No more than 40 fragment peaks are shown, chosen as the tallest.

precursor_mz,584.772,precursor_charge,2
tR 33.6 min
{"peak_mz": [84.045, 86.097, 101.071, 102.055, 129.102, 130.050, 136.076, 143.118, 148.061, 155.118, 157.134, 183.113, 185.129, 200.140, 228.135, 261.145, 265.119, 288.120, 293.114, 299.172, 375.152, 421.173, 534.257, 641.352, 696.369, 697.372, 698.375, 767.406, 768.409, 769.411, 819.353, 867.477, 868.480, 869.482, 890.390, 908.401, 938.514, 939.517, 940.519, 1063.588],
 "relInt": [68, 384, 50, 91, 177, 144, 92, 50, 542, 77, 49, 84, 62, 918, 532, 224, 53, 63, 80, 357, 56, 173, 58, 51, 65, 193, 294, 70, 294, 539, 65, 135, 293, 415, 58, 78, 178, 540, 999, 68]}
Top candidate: YEQLSSEALE (99%)
Modifications: none
Elemental formula: C50H77N11O21
Monoisotopic mass: 1167.5295 Da
Explained intensity: 26%
Residues the ladder does not order: Y1-E2, S5-A8
Fragment annotation: y_1 (148.061); L/I immonium (86.097); y_2 (261.145); b_3 (421.173); y_1-H2O (130.050); Y immonium (136.076); E immonium (102.055); b_2 (293.114); b_8 (908.401); E-H2O immonium (84.045); b_7-H2O (819.353); int SEA (288.120); b_4 (534.257); b_8-H2O (890.390); int SSEA (375.152); a_2 (265.119); Q immonium (101.071)

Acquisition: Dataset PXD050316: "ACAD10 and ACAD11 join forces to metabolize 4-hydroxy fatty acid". The biological material was derived from Homo sapiens. The study examines how ACAD10 and ACAD11 metabolize 4-hydroxy fatty acids and how ACAD10 is internally cleaved during maturation. This dataset contains proteomic analysis of HA-tagged ACAD10 pulled down from HepG2 cells, used to map the internal cleavage site of ACAD10 by searching with trypsin or GluC (semi-specific) digestion settings. Sample details: material: cell lysate affinity pull-down; extract: anti-HA pull-down. For digestion, Glu-C was used. Spectra were recorded on Orbitrap Fusion Lumos using HCD fragmentation.